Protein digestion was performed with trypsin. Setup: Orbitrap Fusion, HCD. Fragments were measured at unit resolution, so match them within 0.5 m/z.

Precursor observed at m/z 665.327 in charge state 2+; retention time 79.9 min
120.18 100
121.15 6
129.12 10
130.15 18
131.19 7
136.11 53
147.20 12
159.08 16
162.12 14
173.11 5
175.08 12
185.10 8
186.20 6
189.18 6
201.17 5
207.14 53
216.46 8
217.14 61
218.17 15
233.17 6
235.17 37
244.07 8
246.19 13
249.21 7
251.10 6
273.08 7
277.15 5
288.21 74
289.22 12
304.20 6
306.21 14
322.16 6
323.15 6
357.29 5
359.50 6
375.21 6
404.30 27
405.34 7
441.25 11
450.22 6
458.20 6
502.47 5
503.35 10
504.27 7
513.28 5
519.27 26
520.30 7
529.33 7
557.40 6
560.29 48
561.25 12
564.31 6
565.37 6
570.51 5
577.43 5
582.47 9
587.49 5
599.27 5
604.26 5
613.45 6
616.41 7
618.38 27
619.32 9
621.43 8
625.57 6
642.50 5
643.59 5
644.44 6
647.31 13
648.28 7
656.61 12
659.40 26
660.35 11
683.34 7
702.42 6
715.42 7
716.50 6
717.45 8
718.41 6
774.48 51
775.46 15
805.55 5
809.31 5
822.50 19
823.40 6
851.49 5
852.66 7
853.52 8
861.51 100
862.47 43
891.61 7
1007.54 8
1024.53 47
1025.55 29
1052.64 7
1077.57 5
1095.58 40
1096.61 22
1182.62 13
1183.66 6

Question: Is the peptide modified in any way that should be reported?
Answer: Nope.

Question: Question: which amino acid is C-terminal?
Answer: Lysine, i.e. K.

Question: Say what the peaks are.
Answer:
y1 +K	147.20
y2 +A	218.17
y3 +W	404.30
y4 +D	519.27
y5 +V	618.38
y6 +V	717.45
y7 +G	774.48
y8 +S	861.51
y9 +Y	1024.53
y10 +A	1095.58
y11 +S	1182.62
b2 +FS	235.17
b3 +A	306.21
b6 +YSG	613.45
y1-H2O	129.12
y1-NH3	130.15
y2-NH3	201.17
y9-NH3	1007.54
y10-H2O	1077.57
b2-H2O	217.14
b3-H2O	288.21
a2	207.14
a4	441.25
parent-H2O++	656.61
imm Y	136.11
imm W	159.08
y3 isotope	405.34
y4 isotope	520.30
y5 isotope	619.32
y7 isotope	775.46
y8 isotope	862.47
y9 isotope	1025.55
y10 isotope	1096.61

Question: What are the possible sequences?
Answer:
1) FSAYSGVVDWAK, very strong

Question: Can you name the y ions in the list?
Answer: y1, y2, y3, y4, y5, y6, y7, y8, y9, y10 and y11.

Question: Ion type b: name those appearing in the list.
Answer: b2, b3 and b6.